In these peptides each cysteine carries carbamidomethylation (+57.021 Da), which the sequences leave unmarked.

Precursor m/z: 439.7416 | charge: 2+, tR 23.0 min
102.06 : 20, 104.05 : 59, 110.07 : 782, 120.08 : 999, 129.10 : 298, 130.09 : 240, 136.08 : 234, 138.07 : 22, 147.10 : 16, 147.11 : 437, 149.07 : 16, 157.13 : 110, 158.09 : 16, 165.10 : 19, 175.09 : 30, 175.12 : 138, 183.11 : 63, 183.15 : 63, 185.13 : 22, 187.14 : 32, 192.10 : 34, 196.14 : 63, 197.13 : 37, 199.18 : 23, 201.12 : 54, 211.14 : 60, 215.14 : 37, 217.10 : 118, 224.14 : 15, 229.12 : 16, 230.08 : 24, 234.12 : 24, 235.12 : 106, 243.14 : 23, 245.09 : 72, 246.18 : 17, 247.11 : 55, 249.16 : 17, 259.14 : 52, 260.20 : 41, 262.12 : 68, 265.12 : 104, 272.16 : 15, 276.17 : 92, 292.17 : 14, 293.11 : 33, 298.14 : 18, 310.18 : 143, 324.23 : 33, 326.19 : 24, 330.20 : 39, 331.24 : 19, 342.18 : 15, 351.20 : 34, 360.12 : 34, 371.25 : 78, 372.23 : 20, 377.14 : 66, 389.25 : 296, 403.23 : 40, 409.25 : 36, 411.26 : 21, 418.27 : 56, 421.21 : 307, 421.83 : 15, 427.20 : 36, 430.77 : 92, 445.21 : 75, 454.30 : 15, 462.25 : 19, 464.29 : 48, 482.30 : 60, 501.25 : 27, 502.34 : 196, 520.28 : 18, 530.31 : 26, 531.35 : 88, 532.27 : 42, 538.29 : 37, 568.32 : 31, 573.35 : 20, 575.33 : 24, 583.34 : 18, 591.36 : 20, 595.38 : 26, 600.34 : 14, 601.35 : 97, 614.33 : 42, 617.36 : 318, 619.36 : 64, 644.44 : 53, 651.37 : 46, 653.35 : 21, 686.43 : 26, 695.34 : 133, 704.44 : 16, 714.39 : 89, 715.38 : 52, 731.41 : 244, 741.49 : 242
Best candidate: FNDIITR
Reliability: very high
Modified residues: none | Molecular formula: C39H63N11O12 | Observed mass: 877.469 Da | Residues the ladder does not order: none
Annotation:
m/z 120.08: immonium F
m/z 617.36: y(5)
m/z 389.25: y(3)
m/z 731.41: y(6)
m/z 502.34: y(4)
m/z 175.12: y(1)
m/z 276.17: y(2)
m/z 245.09: b(2)-NH3
m/z 262.12: b(2)
m/z 377.14: b(3)
m/z 259.14: y(2)-NH3
m/z 360.12: b(3)-NH3
m/z 234.12: a(2)
m/z 372.23: y(3)-NH3
m/z 158.09: y(1)-NH3
m/z 600.34: y(5)-NH3
Further peaks fit a co-eluting peptide: HPIISALK (2+), giving y(1) 147.11, b(2) 235.12, y(2) 260.20, y(3) 331.24, y(4) 418.27, y(5) 531.35, b(6) 619.36, y(6) 644.44, y(7) 741.49

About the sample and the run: Sample details: organism: Plasmodium falciparum; strain: NF54; extract: streptavidin pull-down of biotinylated proteins; method: nanoLC-MS/MS Orbitrap Exploris 480 DDA positive mode. Digestion protease: trypsin. Fragment ions were generated by HCD.